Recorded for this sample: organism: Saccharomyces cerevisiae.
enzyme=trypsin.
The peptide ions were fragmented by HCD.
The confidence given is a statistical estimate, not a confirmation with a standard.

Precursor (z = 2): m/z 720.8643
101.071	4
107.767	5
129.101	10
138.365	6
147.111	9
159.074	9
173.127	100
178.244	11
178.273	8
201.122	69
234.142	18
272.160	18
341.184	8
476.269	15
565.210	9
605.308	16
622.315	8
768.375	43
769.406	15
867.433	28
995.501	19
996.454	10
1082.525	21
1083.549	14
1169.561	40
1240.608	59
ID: SIASSQVYELESK (0.99)
Mods: none
Chemical formula: C62H101N15O24
Calculated mass: 1439.7144 Da
Matched intensity: 85%
Cleavages seen: 10 of 12
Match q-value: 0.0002
Neutral mass: 1439.714 Da
Peak labels: a2+ (173.127) | b2+ (201.122) | y11+ (1240.608) | y6+ (768.375) | y10+ (1169.561) | y7+ (867.433) | y9+ (1082.525) | y8+ (995.501) | b3+ (272.160) | y2+ (234.142) | y5+ (605.308) | y4+ (476.269) | y1-H2O+ (129.101) | y1+ (147.111) | int AS (159.074) | b4-H2O+ (341.184) | imm(Q) (101.071)